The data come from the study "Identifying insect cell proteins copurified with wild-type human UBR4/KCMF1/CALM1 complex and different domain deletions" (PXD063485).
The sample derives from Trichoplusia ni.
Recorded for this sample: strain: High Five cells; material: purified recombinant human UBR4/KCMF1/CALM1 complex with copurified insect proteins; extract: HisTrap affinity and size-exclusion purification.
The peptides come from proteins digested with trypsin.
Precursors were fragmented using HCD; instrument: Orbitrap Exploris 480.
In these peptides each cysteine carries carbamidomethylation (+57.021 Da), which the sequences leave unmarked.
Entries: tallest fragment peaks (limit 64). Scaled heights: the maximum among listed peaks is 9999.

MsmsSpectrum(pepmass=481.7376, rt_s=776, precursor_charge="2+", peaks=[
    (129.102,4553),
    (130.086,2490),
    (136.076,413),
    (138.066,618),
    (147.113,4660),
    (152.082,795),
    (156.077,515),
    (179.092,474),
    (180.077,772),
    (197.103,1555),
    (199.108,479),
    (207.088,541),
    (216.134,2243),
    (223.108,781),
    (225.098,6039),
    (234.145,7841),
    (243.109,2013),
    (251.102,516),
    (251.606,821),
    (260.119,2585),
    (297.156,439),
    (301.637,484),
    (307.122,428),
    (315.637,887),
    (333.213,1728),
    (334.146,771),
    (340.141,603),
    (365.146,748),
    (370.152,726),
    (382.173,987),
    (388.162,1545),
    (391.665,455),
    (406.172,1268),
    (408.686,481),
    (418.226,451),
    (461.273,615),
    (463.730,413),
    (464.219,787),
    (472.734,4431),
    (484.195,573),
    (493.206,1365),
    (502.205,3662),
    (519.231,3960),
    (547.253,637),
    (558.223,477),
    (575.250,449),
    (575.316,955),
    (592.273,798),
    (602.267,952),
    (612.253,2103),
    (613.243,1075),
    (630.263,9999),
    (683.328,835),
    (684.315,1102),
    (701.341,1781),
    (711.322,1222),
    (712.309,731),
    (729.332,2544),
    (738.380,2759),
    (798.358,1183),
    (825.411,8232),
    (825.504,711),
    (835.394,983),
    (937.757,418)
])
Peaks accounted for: 147.113 [y1 +K]; 234.145 [y2 +S]; 333.213 [y3 +V]; 461.273 [y4 +Q]; 575.316 [y5 +N]; 738.380 [y6 +Y]; 825.411 [y7 +S]; 225.098 [b2 +HS]; 388.162 [b3 +Y]; 502.205 [b4 +N]; 251.606 [b4 2+]; 630.263 [b5 +Q]; 315.637 [b5 2+]; 729.332 [b6 +V]; 408.686 [b7 2+ +S]; 129.102 [y1-H2O]; 130.086 [y1-NH3]; 216.134 [y2-H2O]; 207.088 [b2-H2O]; 370.152 [b3-H2O]; 484.195 [b4-H2O]; 612.253 [b5-H2O]; 613.243 [b5-NH3]; 307.122 [b5-NH3 2+]; 711.322 [b6-H2O]; 712.309 [b6-NH3]; 798.358 [b7-H2O]; 197.103 [a2]; 602.267 [a5]; 701.341 [a6]; 472.734 [p-H2O 2+]; 223.108 [SY-CO internal]; 243.109 [NQ internal]; 251.102 [SY internal]; 365.146 [SYN internal]; 406.172 [YNQ internal]; 493.206 [SYNQ internal]; 136.076 [immonium Y]
Proposed peptides:
- HSYNQVSK (confidence 0.99)
Modifications: none | Molecular formula: C41H63N13O14 | Calculated monoisotopic mass: 961.4617 Da | Mass error: -1.1 ppm | Explained intensity: 80% | Bond coverage: 7 of 7 | Source protein: BRCA2-interacting transcriptional repressor EMSY (LOC113493186, A0A7E5VEX5) | Taxon: Trichoplusia ni | Observed mass: 961.461 Da | Order not shown by the fragments: none